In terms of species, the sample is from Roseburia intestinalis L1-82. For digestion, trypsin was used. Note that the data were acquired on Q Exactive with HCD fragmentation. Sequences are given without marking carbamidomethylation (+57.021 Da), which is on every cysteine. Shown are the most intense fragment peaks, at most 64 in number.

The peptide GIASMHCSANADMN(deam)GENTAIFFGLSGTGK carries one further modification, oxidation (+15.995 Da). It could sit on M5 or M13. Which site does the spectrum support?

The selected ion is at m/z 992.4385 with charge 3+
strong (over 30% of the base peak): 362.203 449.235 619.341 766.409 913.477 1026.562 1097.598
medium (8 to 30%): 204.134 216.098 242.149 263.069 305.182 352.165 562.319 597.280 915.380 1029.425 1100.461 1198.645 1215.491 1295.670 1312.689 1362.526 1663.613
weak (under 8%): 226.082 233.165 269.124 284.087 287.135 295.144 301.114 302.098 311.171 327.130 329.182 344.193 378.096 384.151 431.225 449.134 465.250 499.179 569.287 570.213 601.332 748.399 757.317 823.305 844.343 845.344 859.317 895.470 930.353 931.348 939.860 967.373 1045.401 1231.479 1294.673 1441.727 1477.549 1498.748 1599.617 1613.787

Agreement with b10+ at 1029.425, b11+ at 1100.461 and b12+ at 1215.491 is found for M13 but not for M5. Site: M13. Peptide: GIASMHCSANADM(ox)N(deam)GENTAIFFGLSGTGK.

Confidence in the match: very strong, 99%
Fragment ions: y2+ at 204.134, internal-NT at 216.098, b3+ at 242.149, internal-DM(ox) at 263.069, internal-NTA-H2O at 269.124, internal-N(deam)GE-H2O at 284.087, internal-NTA at 287.135, internal-FF at 295.144, internal-NAD at 301.114, internal-N(deam)GE at 302.098, y3+ at 305.182, b4-H2O+ at 311.171, b4+ at 329.182, y4-H2O+ at 344.193, internal-FFG at 352.165, y4+ at 362.203, internal-DM(ox)N(deam) at 378.096, y5-H2O+ at 431.225, internal-ADM(ox)N(deam) at 449.134, y5+ at 449.235, internal-IFFG at 465.250, y6+ at 562.319, a6+ at 569.287, b6+ at 597.280, y7-H2O+ at 601.332, y7+ at 619.341, y8-H2O+ at 748.399, b7+ at 757.317, y8+ at 766.409, b16-H2O++ at 823.305, b8+ at 844.343, b8+ M+1 at 845.344, y9-H2O+ at 895.470, y9+ at 913.477, b9+ at 915.380, b18-NH3++ at 931.348, b18++ at 939.860, y10+ at 1026.562, b10+ at 1029.425, y11+ at 1097.598, b11+ at 1100.461, y12+ at 1198.645, b12+ at 1215.491, y13-H2O+ at 1294.673, y13-NH3+ at 1295.670, y13+ at 1312.689, b13+ at 1362.526, y14+ at 1441.727, b14+ at 1477.549, y15+ at 1498.748, b16-CH4SO+ at 1599.617, y16+ at 1613.787, b16+ at 1663.613